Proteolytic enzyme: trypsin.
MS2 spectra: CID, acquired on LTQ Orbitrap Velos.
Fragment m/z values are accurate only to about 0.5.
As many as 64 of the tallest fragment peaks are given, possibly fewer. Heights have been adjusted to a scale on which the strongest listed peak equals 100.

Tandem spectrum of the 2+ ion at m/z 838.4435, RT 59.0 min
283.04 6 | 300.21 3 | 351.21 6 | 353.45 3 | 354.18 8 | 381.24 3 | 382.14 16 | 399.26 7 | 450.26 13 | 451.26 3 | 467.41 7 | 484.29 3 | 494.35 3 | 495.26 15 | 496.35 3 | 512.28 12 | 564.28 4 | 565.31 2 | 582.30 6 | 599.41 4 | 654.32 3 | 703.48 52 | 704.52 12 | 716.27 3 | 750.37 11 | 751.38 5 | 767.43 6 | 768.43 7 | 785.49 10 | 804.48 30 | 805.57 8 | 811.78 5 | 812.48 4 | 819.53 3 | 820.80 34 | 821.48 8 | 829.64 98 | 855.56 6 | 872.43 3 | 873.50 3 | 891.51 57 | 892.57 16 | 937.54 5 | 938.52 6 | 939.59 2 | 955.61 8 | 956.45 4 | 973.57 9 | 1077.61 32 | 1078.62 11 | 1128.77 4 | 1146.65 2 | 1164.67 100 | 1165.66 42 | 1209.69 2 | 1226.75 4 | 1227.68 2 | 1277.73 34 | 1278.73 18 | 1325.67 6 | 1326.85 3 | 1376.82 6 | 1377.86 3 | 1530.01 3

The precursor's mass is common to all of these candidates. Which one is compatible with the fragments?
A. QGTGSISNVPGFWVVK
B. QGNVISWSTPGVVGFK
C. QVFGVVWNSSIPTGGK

B = QGNVISWSTPGVVGFK. How many b and y ions does each candidate match? 1 for A, 19 for B and 1 for C.

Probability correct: 99%
Fragment ions: 351.21 [y3] | 450.26 [y4] | 703.48 [y7] | 804.48 [y8] | 891.51 [y9] | 1077.61 [y10] | 1164.67 [y11] | 1277.73 [y12] | 1376.82 [y13] | 300.21 [b3] | 399.26 [b4] | 512.28 [b5] | 599.41 [b6] | 785.49 [b7] | 872.43 [b8] | 973.57 [b9] | 1226.75 [b12] | 1325.67 [b13] | 1146.65 [y11-H2O] | 283.04 [b3-NH3] | 381.24 [b4-H2O] | 382.14 [b4-NH3] | 494.35 [b5-H2O] | 495.26 [b5-NH3] | 582.30 [b6-NH3] | 767.43 [b7-H2O] | 768.43 [b7-NH3] | 855.56 [b8-NH3] | 955.61 [b9-H2O] | 1209.69 [b12-NH3] | 484.29 [a5] | 829.64 [precursor-H2O^2] | 451.26 [y4 13C] | 496.35 [b5-NH3 13C] | 704.52 [y7 13C] | 805.57 [y8 13C] | 892.57 [y9 13C] | 1078.62 [y10 13C] | 1165.66 [y11 13C] | 1227.68 [b12 13C] | 1278.73 [y12 13C] | 1326.85 [b13 13C] | 1377.86 [y13 13C]